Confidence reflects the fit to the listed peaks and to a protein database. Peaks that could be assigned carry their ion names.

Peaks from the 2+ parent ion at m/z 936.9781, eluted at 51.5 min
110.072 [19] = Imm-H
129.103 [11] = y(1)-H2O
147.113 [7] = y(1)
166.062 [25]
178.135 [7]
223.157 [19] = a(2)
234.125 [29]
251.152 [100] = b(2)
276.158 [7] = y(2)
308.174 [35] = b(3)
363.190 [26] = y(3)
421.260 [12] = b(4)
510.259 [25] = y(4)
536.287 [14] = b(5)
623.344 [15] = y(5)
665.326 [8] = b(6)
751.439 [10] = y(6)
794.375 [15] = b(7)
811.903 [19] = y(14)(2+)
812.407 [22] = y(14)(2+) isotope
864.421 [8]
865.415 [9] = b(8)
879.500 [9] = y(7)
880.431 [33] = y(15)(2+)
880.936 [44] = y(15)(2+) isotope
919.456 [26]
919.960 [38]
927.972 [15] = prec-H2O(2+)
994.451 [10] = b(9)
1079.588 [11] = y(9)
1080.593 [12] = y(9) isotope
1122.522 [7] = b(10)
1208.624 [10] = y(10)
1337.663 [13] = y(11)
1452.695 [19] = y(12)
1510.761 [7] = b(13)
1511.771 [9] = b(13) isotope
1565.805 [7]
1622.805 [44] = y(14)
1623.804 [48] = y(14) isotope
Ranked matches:
#1 LHGLDEEAEQKLFSEK	99%
Modified residues: none; Theoretical neutral mass: 1871.9265 Da; Explained intensity: 83%; Bond coverage: 15 of 15; Protein's organism: Homo sapiens; Measured neutral mass: 1871.942 Da; Residues whose order the peaks leave open: none

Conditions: The origin of the sample is Homo sapiens. Sample conditions: extract: whole proteome; method: triplex SILAC (light/medium/heavy), basic reversed-phase fractionation, Q Exactive; silac mix: light DMSO, medium lenalidomide 1 uM, heavy lenalidomide 10 uM; fraction: 19. The peptides come from proteins digested with trypsin. For these spectra the fragmentation method was HCD.